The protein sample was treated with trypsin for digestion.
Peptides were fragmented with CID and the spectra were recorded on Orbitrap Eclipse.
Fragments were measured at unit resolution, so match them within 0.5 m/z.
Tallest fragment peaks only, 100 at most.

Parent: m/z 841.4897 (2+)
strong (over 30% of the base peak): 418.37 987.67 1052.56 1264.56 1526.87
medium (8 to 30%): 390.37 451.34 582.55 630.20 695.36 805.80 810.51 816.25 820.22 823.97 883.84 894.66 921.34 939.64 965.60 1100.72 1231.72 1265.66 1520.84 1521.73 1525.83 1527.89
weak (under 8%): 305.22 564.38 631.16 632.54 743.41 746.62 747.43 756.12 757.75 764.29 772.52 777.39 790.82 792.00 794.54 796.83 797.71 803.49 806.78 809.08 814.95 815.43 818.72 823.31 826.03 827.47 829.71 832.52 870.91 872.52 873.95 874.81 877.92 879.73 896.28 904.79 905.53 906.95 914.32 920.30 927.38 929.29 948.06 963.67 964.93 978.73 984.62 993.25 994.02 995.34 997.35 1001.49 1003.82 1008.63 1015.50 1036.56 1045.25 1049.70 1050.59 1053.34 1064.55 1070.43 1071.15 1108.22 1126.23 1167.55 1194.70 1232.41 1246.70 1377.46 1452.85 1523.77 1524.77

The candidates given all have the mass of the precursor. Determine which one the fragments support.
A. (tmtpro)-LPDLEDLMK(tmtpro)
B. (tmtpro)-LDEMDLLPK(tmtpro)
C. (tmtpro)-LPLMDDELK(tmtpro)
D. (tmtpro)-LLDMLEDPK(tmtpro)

Choice A, (tmtpro)-LPDLEDLMK(tmtpro).

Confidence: confident, 99%
Fragment assignments:
  390.37 a1
  418.37 b1
  451.34 y1
  564.38 y2-18
  582.55 y2
  630.20 b3
  631.16 b3 isotope
  695.36 y3
  743.41 b4
  810.51 y4
  872.52 b5
  939.64 y5
  987.67 b6
  1052.56 y6
  1100.72 b7
  1167.55 y7
  1231.72 b8
  1246.70 y8-18
  1264.56 y8
  1265.66 y8 isotope